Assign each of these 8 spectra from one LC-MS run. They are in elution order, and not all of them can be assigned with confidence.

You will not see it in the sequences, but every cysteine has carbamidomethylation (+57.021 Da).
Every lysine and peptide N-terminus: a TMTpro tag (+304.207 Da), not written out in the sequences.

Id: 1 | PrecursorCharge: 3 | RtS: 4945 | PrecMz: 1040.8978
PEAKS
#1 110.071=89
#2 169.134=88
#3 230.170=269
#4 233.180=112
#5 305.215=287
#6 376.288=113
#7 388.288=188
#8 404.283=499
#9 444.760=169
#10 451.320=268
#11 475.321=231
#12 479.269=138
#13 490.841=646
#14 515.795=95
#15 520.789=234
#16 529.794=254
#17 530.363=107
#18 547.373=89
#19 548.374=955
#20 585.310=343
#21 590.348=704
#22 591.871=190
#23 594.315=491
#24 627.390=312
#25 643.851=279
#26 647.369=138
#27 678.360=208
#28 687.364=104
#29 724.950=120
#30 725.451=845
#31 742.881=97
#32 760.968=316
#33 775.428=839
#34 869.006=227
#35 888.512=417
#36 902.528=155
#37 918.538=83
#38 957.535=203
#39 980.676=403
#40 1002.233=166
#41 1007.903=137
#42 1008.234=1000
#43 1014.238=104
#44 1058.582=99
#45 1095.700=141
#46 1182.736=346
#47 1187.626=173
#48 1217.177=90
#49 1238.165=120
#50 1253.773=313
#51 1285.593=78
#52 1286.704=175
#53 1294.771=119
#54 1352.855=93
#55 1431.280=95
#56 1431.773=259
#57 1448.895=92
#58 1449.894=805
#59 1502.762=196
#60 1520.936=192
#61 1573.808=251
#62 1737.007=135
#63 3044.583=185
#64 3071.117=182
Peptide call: VADGQIS[+79.9663]TEVSEAPVASDKPK
Reliability: 80%
Also possible: VADGQIST[+79.9663]EVSEAPVASDKPK, probability 20%
Same sequence; the site is what is uncertain.
Peak annotations for the leading candidate: {"305.215": "tag ion", "376.288": "a1", "404.283": "b1", "451.320": "y1", "475.321": "b2", "490.841": "y3++", "530.363": "y2-H2O", "548.374": "y2", "590.348": "b3", "591.871": "y5++", "627.390": "y6++", "647.369": "b4", "725.451": "y8++", "760.968": "y9++", "775.428": "b5", "869.006": "y11++", "888.512": "b6", "902.528": "int(PVASDK)", "918.538": "y12++", "957.535": "b7-H3PO4", "980.676": "y3", "1008.234": "prec-H3PO4+++", "1058.582": "b8-H3PO4", "1095.700": "y4", "1182.736": "y5", "1187.626": "b9-H3PO4", "1217.177": "y18-H3PO4++", "1238.165": "b19-H3PO4++", "1253.773": "y6", "1285.593": "b9", "1286.704": "b10-H3PO4", "1449.894": "y8", "1502.762": "b12-H3PO4", "1520.936": "y9", "1573.808": "b13-H3PO4", "1737.007": "y11"}

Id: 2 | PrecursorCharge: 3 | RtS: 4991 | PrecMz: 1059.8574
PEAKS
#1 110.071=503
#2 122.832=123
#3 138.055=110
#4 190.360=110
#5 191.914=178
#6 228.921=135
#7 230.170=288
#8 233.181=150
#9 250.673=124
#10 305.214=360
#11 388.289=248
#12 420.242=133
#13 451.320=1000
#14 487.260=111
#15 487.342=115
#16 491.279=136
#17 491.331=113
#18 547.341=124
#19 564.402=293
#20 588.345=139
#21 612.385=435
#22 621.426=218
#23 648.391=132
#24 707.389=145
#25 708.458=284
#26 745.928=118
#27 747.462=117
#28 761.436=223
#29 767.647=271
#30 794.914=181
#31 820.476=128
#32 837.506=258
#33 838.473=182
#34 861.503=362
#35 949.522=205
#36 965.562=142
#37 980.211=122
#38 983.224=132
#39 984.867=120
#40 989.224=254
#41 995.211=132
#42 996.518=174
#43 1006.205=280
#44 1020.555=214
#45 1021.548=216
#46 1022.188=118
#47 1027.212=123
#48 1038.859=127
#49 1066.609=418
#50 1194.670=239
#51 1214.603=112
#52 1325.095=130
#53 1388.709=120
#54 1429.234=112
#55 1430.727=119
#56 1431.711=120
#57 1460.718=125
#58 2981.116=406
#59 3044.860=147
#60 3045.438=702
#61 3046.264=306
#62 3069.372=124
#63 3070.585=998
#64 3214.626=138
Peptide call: DLSSLEAM[+15.9949]SEM[+15.9949]EAGS[+79.9663]PENKK
Reliability: 65%
Also possible: DLSSLEAM[+15.9949]S[+79.9663]EM[+15.9949]EAGSPENKK, probability 20%
Same sequence; the site is what is uncertain.
Peak annotations for the leading candidate: {"305.214": "tag ion", "420.242": "b1", "451.320": "y1", "612.385": "y5++", "707.389": "b4", "820.476": "b5", "949.522": "b6", "1020.555": "b7"}

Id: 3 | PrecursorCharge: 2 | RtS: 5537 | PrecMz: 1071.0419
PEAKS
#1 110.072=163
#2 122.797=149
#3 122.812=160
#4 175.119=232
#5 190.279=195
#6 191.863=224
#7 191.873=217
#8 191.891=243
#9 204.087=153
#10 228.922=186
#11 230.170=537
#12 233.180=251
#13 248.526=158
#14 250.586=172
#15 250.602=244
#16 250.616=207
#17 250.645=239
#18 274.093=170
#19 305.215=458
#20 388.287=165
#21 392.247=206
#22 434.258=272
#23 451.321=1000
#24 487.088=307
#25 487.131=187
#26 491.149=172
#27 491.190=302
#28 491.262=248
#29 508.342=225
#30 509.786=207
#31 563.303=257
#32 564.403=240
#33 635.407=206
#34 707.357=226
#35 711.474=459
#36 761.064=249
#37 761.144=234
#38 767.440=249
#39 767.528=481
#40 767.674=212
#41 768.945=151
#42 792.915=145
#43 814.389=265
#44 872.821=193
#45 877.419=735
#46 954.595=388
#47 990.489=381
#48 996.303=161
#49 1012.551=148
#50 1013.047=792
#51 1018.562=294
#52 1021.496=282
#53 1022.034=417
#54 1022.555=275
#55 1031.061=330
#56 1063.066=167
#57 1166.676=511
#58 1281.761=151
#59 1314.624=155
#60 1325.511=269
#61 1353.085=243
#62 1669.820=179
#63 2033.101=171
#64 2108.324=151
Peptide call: EEGSS[+79.9663]TPDGSVFIK
Reliability: 55%
Also possible: EEGSST[+79.9663]PDGSVFIK, probability 40%
Same sequence; the site is what is uncertain.
Peak annotations for the leading candidate: {"305.215": "tag ion", "434.258": "b1", "451.321": "y1", "563.303": "b2", "564.403": "y2", "707.357": "b4", "711.474": "y3", "877.419": "b6-H3PO4", "954.595": "y6", "1166.676": "y8"}

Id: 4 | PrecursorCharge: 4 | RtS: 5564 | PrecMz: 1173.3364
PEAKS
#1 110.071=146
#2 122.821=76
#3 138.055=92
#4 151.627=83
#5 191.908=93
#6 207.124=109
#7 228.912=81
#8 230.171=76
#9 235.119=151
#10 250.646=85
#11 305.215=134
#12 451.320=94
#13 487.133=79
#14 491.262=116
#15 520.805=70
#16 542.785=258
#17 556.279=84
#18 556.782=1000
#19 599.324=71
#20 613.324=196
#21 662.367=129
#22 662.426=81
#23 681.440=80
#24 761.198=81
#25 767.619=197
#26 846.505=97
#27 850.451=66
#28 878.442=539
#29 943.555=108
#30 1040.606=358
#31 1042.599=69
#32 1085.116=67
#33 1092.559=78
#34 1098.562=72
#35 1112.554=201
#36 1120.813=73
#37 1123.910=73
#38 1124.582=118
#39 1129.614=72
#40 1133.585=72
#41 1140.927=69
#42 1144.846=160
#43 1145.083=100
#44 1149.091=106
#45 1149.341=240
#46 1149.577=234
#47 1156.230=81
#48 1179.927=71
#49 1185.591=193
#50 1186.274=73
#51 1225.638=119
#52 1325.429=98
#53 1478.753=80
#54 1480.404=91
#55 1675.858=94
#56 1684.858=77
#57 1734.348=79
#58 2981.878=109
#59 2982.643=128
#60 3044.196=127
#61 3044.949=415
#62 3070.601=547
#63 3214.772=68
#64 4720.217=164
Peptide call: IEDSEPHIPLIDDTDAEDDAPTKRNSS[+79.9663]PPPSPNK
Reliability: 65%
Also possible: IEDSEPHIPLIDDT[+79.9663]DAEDDAPTKRNSSPPPSPNK, probability 10%; IEDSEPHIPLIDDTDAEDDAPTKRNS[+79.9663]SPPPSPNK, probability 10%; IEDSEPHIPLIDDTDAEDDAPT[+79.9663]KRNSSPPPSPNK, probability 5%
Same sequence; the site is what is uncertain.
Peak annotations for the leading candidate: {"110.071": "imm. H", "305.215": "tag ion", "451.320": "y1", "520.805": "y7++", "556.782": "b7++", "613.324": "b8++", "662.367": "b3", "846.505": "y5", "850.451": "a5", "878.442": "b5", "943.555": "y6", "1040.606": "y7", "1112.554": "b7", "1225.638": "b8"}

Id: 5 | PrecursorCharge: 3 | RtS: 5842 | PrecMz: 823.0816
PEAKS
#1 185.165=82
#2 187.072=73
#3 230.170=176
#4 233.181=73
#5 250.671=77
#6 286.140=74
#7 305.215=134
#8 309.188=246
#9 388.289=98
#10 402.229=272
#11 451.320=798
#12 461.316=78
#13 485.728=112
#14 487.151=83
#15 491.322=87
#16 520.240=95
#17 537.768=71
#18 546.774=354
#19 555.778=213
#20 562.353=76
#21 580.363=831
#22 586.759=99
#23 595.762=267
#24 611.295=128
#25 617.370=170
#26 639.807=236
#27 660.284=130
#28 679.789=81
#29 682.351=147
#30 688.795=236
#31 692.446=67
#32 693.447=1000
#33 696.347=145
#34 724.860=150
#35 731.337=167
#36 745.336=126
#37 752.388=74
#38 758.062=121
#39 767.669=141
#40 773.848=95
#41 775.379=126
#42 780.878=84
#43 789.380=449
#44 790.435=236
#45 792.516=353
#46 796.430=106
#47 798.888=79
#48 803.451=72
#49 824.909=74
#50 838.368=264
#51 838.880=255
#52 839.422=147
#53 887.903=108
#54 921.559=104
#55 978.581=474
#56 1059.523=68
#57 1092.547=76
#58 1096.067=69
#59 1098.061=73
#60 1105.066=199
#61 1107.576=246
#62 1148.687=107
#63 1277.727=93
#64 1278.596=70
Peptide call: RSS[+79.9663]WSSDEGIGEVLEK
Reliability: 60%
Also possible: RS[+79.9663]SWSSDEGIGEVLEK, probability 35%
Same sequence; the site is what is uncertain.
Peak annotations for the leading candidate: {"187.072": "int(EG)", "286.140": "int(GEV)", "305.215": "tag ion", "309.188": "b3-H3PO4++", "402.229": "b4-H3PO4++", "451.320": "y1", "461.316": "b1", "485.728": "b5-H2O++", "546.774": "b7-H3PO4++", "562.353": "y2-H2O", "580.363": "y2", "586.759": "b7-H2O++", "595.762": "b7++", "611.295": "b8-H3PO4++", "617.370": "b3-H3PO4", "639.807": "b9-H3PO4++", "660.284": "b8++", "679.789": "b9-H2O++", "688.795": "b9++", "693.447": "y3", "696.347": "b10-H3PO4++", "724.860": "b11-H3PO4++", "745.336": "b10++", "773.848": "b11++", "789.380": "b12-H3PO4++", "792.516": "y4", "803.451": "b4-H3PO4", "838.368": "b12++", "887.903": "b13++", "921.559": "y5", "978.581": "y6", "1092.547": "b7-H3PO4", "1148.687": "y8", "1277.727": "y9", "1278.596": "b9-H3PO4"}

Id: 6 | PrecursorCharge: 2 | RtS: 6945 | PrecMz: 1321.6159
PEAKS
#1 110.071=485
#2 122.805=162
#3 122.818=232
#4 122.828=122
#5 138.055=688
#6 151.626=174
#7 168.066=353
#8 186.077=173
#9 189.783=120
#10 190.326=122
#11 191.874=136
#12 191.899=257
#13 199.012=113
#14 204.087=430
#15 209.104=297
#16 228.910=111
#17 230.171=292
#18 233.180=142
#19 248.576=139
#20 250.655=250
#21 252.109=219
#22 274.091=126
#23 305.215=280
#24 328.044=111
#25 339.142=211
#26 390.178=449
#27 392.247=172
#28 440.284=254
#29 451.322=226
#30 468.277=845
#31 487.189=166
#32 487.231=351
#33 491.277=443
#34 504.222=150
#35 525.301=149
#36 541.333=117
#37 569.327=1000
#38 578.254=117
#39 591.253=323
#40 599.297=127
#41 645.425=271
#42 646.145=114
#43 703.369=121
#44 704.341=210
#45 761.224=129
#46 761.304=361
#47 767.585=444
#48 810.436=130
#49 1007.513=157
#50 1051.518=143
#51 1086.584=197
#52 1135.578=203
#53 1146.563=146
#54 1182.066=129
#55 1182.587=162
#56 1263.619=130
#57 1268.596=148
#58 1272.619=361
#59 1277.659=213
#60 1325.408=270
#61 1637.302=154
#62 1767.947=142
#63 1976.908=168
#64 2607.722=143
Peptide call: YTPSGQS[+79.9663]GAAASESLFISNHAY
Reliability: 95%
Peak annotations: {"110.071": "imm. H", "305.215": "tag ion", "339.142": "int(SNH)", "390.178": "y3", "440.284": "a1", "468.277": "b1", "487.189": "y4-NH3", "504.222": "y4", "541.333": "a2", "569.327": "b2", "591.253": "y5", "704.341": "y6", "810.436": "b5", "1007.513": "b7-H3PO4", "1051.518": "y9", "1135.578": "b9-H3PO4", "1146.563": "b20-H3PO4++", "1272.619": "prec-H3PO4++", "1277.659": "b11-H3PO4"}

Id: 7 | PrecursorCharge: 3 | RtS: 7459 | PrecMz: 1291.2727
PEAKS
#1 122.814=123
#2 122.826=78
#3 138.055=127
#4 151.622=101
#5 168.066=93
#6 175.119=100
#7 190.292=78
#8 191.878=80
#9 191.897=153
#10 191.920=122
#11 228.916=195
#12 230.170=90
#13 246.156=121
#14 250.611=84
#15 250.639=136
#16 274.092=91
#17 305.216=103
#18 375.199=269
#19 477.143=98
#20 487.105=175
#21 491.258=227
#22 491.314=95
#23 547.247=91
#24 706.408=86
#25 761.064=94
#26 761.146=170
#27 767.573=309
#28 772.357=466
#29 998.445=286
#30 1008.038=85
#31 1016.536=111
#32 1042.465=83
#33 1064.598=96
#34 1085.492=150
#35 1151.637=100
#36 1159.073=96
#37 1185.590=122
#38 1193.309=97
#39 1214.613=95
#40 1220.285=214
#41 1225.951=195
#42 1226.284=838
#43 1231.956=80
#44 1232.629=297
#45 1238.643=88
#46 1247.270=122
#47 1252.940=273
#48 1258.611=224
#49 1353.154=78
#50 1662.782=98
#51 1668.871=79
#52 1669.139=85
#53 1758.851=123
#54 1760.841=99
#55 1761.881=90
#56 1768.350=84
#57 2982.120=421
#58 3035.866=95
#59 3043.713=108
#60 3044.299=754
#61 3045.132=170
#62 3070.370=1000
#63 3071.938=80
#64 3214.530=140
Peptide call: SVSGASTGLSSS[+79.9663]PLSSPRS[+79.9663]PVFSFSPEPGAGDEAR
Reliability: 20%
Also possible: SVSGASTGLSSSPLSS[+79.9663]PRS[+79.9663]PVFSFSPEPGAGDEAR, probability 15%; SVSGASTGLSSS[+79.9663]PLSS[+79.9663]PRSPVFSFSPEPGAGDEAR, probability 10%; SVSGASTGLSSSPLSSPRS[+79.9663]PVFS[+79.9663]FSPEPGAGDEAR, probability 5%
Same sequence; the site is what is uncertain.
Peak annotations for the leading candidate: {"175.119": "y1", "246.156": "y2", "305.216": "tag ion", "375.199": "y3", "491.314": "b2", "547.247": "y5", "706.408": "b5", "772.357": "y8", "998.445": "y10", "1064.598": "b9", "1085.492": "y11", "1151.637": "b10", "1238.643": "b11", "1258.611": "prec-H3PO4+++", "1662.782": "y16"}

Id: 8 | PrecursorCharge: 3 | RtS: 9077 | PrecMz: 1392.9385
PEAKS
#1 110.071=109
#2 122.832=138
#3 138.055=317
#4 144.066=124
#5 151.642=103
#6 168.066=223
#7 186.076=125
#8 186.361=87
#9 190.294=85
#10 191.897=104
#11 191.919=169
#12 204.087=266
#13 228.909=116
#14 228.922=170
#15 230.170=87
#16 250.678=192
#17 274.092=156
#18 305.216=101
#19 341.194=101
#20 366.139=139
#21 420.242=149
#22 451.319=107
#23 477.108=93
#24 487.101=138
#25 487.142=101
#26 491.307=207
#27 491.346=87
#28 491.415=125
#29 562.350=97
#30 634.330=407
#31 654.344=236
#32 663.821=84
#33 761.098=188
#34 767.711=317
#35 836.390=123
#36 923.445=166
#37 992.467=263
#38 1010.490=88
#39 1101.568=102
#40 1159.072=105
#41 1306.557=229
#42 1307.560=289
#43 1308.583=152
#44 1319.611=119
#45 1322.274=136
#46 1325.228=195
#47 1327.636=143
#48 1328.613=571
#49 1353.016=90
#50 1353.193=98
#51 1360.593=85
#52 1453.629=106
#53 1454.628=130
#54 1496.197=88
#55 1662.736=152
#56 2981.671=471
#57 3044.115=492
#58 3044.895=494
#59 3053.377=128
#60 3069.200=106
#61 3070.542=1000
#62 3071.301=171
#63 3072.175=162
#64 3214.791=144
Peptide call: DFSPGDS[+79.9663]PPGTPPAS[+79.9663]PLSSAWHAFPEEDSDSPQFR
Reliability: 15%
Also possible: DFSPGDSPPGT[+79.9663]PPAS[+79.9663]PLSSAWHAFPEEDSDSPQFR, probability 10%; DFSPGDS[+79.9663]PPGT[+79.9663]PPASPLSSAWHAFPEEDSDSPQFR, probability 10%
Same sequence; the site is what is uncertain.
Peak annotations for the leading candidate: {"110.071": "imm. H", "305.216": "tag ion", "420.242": "b1", "634.330": "y5", "654.344": "b3", "836.390": "y7", "923.445": "b6", "992.467": "b7-H3PO4", "1306.557": "y11", "1307.560": "y11 13C", "1453.629": "y12", "1454.628": "y12 13C"}

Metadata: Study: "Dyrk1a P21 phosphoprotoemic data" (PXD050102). The origin of the sample is Mus musculus. The study characterises knock-in mice carrying a human autism-linked Dyrk1a frameshift mutation (I48K) and tests whether early chronic lithium treatment rescues their phenotypes. Whole-brain phospho-proteomes were compared between wild-type and mutant mice, vehicle- or lithium-treated, at postnatal day 21. Only two fraction runs are deposited, so each run likely holds several conditions. The sample: material: whole brain; time: postnatal day 21; extract: phosphopeptide immunoaffinity enrichment. Enzymatic digestion was performed using trypsin. Instrument and fragmentation method: Orbitrap Fusion, HCD.